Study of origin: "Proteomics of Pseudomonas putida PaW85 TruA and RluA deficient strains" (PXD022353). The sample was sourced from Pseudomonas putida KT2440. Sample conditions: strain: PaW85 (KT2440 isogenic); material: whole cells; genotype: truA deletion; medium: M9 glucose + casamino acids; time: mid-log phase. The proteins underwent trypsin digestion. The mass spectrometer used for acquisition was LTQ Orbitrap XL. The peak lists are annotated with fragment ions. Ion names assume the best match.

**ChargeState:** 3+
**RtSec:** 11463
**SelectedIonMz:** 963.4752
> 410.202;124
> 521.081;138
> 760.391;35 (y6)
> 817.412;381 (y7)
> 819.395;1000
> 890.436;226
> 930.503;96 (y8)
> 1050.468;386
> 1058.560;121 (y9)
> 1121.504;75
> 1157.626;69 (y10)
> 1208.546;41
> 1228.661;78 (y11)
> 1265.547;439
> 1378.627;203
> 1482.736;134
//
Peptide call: AAAEVESDEPQYSAVLAVQLGSQEQLR
Chance of being right: 60%
Observed mass: 2887.404 Da